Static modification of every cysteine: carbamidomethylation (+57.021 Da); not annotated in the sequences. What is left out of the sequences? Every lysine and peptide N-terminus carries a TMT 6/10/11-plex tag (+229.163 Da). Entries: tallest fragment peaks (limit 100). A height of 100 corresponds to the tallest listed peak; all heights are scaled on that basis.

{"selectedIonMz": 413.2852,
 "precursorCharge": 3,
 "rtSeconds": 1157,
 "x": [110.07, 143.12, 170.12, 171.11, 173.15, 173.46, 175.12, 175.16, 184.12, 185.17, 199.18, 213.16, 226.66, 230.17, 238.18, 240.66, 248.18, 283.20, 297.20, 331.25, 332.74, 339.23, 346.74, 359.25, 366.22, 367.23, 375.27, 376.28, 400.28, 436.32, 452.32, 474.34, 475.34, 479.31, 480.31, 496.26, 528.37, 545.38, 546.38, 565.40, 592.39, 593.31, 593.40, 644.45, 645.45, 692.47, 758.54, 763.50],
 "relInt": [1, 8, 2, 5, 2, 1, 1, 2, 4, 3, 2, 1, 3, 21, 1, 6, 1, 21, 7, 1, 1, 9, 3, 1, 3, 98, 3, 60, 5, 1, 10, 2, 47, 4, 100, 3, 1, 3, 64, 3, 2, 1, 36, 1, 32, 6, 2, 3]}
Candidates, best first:
1. HIIVAVK (99%)
Modifications: only the fixed ones | Elemental formula: C53[13C]8H106N12[15N]2O12 | Theoretical neutral mass: 1236.8324 Da | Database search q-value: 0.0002 | Neutral mass: 1236.834 Da | Order taken from the database: none
Fragment matches: 110.07: immonium H, 143.12: internal VA-CO, 171.11: internal VA, 184.12: b1(2+), 185.17: internal IV-CO, 213.16: internal IV, 230.17: cleaved tag, 238.18: y2(2+), 240.66: b2(2+), 297.20: b3(2+), 339.23: a1, 346.74: b4(2+), 359.25: y1-NH3, 367.23: b1, 376.28: y1, 452.32: a2, 475.34: y2, 480.31: b2, 528.37: y3-H2O, 546.38: y3, 565.40: a3, 593.40: b3, 645.45: y4, 692.47: b4, 758.54: y5, 763.50: b5

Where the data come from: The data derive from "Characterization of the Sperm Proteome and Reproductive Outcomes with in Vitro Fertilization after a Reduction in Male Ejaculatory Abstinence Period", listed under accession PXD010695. Sample from Homo sapiens. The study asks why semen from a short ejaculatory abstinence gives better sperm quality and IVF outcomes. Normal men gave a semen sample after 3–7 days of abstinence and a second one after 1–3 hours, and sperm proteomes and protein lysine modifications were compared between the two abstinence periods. Recorded for this sample: material: sperm from semen; clinical group: normal. Proteins were subjected to digestion with trypsin. Instrument used: Orbitrap Fusion. Fragmentation used: HCD.